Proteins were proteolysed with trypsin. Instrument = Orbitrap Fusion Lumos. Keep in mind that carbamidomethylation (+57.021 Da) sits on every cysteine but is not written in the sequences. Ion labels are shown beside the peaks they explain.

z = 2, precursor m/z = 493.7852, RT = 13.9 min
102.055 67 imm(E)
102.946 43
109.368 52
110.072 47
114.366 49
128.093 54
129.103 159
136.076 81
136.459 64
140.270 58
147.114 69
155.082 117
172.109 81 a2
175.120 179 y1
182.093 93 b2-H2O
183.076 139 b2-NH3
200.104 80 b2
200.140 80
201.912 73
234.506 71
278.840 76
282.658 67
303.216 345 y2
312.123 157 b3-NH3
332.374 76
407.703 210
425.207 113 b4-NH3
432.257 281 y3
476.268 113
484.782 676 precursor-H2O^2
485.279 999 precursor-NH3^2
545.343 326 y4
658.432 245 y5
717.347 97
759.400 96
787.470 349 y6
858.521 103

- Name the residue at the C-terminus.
  That is arginine (R).

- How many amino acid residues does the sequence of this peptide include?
  The peptide has 8 residues.

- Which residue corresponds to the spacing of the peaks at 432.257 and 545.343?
  Difference 113.086, in line with leucine or isoleucine (L/I) (residue mass 113.084).

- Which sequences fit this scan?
  QAELLEKR
Posterior probability: 99%

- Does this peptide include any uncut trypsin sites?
  Cleavage was missed after K7, for a total of 1.

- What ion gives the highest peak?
  m/z 485.279: precursor-NH3^2, the whole peptide after loss of ammonia.

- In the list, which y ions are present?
  y1, y2, y3, y4, y5 and y6.

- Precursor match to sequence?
  Against the calculated m/z of 493.7851, the error is +0.2 ppm.